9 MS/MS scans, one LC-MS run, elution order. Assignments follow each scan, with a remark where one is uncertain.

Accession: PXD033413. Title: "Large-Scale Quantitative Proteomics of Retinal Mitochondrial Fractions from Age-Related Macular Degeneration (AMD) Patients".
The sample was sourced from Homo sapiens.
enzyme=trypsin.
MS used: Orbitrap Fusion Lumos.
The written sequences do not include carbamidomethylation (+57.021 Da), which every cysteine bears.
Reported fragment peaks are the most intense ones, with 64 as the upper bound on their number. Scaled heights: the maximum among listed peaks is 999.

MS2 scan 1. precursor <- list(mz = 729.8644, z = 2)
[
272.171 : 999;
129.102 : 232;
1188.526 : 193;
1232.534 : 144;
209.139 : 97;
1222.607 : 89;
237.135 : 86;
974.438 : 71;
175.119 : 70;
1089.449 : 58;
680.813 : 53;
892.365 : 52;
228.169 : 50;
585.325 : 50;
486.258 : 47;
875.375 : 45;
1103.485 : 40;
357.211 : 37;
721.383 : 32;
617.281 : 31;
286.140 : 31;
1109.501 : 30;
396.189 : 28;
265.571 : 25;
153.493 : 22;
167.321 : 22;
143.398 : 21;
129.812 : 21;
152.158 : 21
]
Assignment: KVETPEGEVMSPR (prob. 90%)
Order not fixed by the main ion series: K1-V2, T4-S11
Fragment annotation: {"175.119": "y1", "228.169": "b2", "272.171": "y2", "286.140": "int GEV", "357.211": "b3"}

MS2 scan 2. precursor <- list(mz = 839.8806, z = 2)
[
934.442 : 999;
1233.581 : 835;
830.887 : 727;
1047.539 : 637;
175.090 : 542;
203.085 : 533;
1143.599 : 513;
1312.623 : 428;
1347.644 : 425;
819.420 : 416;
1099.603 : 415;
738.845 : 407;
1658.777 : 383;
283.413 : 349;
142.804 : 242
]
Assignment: AMENGEIDQASEEKK (prob. 90%)
Order not fixed by the main ion series: A1-M2, G5-E6, Q9-K15
Fragment annotation: {"175.090": "a2", "203.085": "b2", "738.845": "y13^2", "819.420": "y7", "830.887": "p-18^2", "934.442": "y8", "1047.539": "y9", "1233.581": "y11", "1347.644": "y12"}

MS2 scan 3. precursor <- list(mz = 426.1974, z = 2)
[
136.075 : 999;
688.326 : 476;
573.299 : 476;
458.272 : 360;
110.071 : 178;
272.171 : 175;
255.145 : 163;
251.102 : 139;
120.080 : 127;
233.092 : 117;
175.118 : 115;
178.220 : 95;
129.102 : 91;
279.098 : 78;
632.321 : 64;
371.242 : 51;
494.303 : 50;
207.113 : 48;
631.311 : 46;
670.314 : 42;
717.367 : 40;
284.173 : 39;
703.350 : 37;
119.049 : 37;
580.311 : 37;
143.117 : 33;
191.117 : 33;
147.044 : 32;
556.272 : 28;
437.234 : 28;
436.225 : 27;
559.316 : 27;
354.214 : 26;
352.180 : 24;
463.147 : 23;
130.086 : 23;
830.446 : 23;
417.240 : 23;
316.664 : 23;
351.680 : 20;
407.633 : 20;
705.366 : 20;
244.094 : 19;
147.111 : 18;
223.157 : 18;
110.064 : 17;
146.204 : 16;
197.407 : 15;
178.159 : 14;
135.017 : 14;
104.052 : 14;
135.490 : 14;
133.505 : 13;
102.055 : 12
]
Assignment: YDDSVPR (prob. 99%)
Order not fixed by the main ion series: none
Fragment annotation: {"136.075": "immonium Y", "175.118": "y1", "251.102": "a2", "255.145": "y2-17", "272.171": "y2", "279.098": "b2", "354.214": "y3-17", "371.242": "y3", "458.272": "y4", "463.147": "b4-18", "556.272": "y5-17", "573.299": "y5", "670.314": "y6-18", "688.326": "y6"}

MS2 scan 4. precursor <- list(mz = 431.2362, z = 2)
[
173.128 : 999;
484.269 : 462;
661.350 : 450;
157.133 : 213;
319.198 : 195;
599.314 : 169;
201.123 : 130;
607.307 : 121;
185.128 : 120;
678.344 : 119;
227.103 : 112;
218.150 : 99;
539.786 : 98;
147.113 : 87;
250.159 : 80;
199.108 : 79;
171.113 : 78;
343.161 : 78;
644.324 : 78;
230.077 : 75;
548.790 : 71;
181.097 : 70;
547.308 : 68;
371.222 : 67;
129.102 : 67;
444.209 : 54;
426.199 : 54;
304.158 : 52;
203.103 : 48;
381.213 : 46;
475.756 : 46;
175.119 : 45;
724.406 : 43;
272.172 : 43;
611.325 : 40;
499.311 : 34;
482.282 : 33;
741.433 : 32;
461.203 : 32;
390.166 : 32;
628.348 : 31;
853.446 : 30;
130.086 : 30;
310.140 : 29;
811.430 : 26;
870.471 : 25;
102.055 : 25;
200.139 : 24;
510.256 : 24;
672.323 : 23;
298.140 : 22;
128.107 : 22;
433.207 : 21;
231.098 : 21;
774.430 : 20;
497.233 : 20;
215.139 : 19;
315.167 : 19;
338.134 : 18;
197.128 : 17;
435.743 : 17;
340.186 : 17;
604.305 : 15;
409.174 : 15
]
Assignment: SLNDITAK (prob. 99%)
Order not fixed by the main ion series: D4-I5
Fragment annotation: {"129.102": "y1-18", "130.086": "y1-17", "147.113": "y1", "173.128": "a2", "197.128": "int IT-18", "200.139": "y2-18", "201.123": "b2", "215.139": "int IT", "218.150": "y2", "230.077": "int ND", "298.140": "b3-17", "315.167": "b3", "319.198": "y3", "343.161": "int LND", "444.209": "int NDIT", "547.308": "y5", "644.324": "b6", "661.350": "y6", "774.430": "y7"}
Looks chimeric with: ALAPEYAK (2+), giving b2 185.128, y3 381.213, y4 510.256, y5 607.307, y6 678.344

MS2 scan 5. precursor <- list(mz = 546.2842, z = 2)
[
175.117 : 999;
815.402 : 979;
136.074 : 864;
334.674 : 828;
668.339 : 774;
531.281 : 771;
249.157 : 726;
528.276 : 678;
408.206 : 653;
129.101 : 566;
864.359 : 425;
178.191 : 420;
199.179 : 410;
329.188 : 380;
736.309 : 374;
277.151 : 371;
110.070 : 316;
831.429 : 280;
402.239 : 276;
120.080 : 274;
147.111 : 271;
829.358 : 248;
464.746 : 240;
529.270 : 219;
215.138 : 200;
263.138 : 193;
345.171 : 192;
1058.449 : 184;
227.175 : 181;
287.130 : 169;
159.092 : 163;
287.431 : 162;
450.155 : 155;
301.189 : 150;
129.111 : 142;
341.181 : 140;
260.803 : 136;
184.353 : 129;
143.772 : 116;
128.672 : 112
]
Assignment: YLFHEVQR (prob. 99%)
Order not fixed by the main ion series: V6-Q7
Fragment annotation: {"110.070": "immonium H", "120.080": "immonium F", "129.111": "immonium R", "136.074": "immonium Y", "175.117": "y1", "249.157": "a2", "277.151": "b2", "334.674": "y5^2", "402.239": "y3", "408.206": "y6^2", "464.746": "y7^2", "531.281": "y4", "668.339": "y5", "815.402": "y6"}

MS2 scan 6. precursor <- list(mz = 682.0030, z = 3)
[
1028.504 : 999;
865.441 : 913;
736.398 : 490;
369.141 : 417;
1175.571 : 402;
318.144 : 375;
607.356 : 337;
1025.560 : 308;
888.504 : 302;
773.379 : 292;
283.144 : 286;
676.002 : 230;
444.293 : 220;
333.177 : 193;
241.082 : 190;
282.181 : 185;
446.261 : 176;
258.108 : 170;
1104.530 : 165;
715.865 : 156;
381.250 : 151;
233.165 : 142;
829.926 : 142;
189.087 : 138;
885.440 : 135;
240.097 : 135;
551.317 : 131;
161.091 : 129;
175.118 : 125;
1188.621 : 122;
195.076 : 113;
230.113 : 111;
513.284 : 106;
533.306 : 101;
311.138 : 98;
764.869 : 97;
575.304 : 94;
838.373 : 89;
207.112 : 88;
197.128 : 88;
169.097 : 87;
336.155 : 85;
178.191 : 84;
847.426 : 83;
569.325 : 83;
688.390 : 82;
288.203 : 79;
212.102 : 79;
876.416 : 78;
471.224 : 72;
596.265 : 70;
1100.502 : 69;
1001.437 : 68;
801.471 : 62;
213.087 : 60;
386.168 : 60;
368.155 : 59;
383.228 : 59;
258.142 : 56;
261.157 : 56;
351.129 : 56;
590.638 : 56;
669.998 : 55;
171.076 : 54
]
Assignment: QEQIDNQYHSLLELGEK (prob. 99%)
Order not fixed by the main ion series: Q1-E2, N6-Q7, G15-K17
Fragment annotation: {"230.113": "a2", "240.097": "b2-18", "241.082": "b2-17", "258.108": "b2", "258.142": "y2-18", "333.177": "y3", "368.155": "b3-18", "369.141": "b3-17", "386.168": "b3", "446.261": "y4", "513.284": "y9^2", "575.304": "y5", "596.265": "b5-18", "676.002": "p-18^3", "688.390": "y6", "715.865": "y12^2", "764.869": "y13-17^2", "773.379": "y13^2", "801.471": "y7", "829.926": "y14^2", "838.373": "b7-18", "876.416": "b15-17^2", "885.440": "y15-17^2", "888.504": "y8", "1001.437": "b8-18", "1025.560": "y9", "1188.621": "y10"}
Looks chimeric with: TSFYEEYGVIR (2+), giving y1 175.118, b2 189.087, y2 288.203, b3 336.155, y4 444.293, y5 607.356, y6 736.398, y7 865.441, y8 1028.504, y9 1175.571

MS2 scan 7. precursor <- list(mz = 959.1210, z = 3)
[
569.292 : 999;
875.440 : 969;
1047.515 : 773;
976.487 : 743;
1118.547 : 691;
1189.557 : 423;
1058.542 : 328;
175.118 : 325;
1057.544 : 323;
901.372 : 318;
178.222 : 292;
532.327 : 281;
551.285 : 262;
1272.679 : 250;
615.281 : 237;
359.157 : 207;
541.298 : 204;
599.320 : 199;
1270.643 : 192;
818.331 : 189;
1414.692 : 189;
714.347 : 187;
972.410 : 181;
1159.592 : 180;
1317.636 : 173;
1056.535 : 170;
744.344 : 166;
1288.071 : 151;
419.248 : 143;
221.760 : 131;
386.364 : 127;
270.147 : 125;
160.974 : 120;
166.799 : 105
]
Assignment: VGDSPIPGAGAYADDTAGAAAATGNGDILMR (prob. 90%)
Order not fixed by the main ion series: V1-S4, P5-I6, P7-A17, G18-A20, G24-D27, L29-M30
Fragment annotation: {"175.118": "y1", "359.157": "b4", "419.248": "y3", "532.327": "y4", "541.298": "a6", "551.285": "b6-18", "569.292": "b6", "875.440": "y8", "976.487": "y9", "1047.515": "y10", "1118.547": "y11", "1317.636": "y14"}

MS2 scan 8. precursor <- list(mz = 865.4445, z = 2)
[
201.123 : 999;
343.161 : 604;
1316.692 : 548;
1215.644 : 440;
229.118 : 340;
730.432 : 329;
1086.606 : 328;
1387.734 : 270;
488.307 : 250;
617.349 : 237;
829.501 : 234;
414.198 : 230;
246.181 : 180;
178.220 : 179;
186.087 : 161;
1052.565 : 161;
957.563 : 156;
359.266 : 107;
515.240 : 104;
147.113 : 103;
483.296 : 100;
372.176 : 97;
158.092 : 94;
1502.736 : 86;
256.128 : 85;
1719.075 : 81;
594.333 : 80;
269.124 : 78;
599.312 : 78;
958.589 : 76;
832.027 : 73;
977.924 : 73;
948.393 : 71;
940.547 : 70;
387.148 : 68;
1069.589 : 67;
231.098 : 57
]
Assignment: DINATEEQVLEEIVK (prob. 99%)
Order not fixed by the main ion series: D1-I2
Fragment annotation: {"147.113": "y1", "158.092": "int NA-28", "186.087": "int NA", "201.123": "a2", "229.118": "b2", "231.098": "int TE", "246.181": "y2", "343.161": "b3", "359.266": "y3", "372.176": "int LEE", "387.148": "int EEQ", "414.198": "b4", "488.307": "y4", "515.240": "b5", "617.349": "y5", "730.432": "y6", "829.501": "y7", "957.563": "y8", "1086.606": "y9", "1215.644": "y10", "1316.692": "y11", "1387.734": "y12"}

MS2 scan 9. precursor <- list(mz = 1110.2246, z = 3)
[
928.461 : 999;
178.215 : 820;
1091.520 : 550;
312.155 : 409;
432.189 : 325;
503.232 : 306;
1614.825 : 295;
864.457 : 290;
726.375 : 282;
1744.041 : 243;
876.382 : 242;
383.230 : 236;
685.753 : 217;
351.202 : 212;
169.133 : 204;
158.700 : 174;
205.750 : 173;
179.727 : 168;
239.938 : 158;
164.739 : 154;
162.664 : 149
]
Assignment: AAM[Oxidation]AAAQSGTPGPVFVELPVDVLYPYFM[Oxidation]VQK (prob. 60%)
Fragment annotation: {"312.155": "int PVD", "351.202": "int PGPV", "432.189": "b5", "503.232": "b6", "864.457": "y14^2", "876.382": "b10", "928.461": "y7", "1091.520": "y8", "1614.825": "y13"}